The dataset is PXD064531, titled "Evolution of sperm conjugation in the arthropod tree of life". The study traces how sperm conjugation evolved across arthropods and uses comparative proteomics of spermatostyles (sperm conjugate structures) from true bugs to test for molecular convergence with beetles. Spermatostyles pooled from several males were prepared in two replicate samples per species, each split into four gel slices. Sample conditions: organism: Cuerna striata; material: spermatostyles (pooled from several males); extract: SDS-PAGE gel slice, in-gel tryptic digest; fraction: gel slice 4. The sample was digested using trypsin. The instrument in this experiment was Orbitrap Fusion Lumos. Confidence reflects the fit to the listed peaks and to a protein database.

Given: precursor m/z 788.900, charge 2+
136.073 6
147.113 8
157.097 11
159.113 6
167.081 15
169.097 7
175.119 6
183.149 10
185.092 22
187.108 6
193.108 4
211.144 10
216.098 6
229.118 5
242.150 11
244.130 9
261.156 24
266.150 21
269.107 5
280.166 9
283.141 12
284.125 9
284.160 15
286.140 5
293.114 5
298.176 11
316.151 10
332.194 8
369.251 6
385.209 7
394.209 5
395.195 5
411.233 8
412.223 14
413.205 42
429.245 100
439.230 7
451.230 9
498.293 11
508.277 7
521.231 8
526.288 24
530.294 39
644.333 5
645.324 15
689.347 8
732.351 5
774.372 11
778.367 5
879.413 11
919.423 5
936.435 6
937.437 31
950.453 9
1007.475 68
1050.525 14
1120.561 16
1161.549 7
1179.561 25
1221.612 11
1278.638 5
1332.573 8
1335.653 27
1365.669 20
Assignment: IQNTIGATSAVWC(+57.02)R
Certainty: confident
Modified residues: carbamidomethylation on C13 | Chemical formula: C67H109N21O21S | Monoisotopic mass: 1575.7828 Da | Backbone bonds with an ion: 10 of 13 | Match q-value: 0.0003 | Observed mass: 1575.785 Da | Order taken from the database: S9-V11, W12-C13
Ion assignments: y1 = 175.119, b2 = 242.150, b4-H2O = 439.230, y3 = 521.231, y13^2 = 732.351, y6 = 778.367, y7 = 879.413, y8 = 950.453, y9 = 1007.475, y10 = 1120.561, y11 = 1221.612, y12 = 1335.653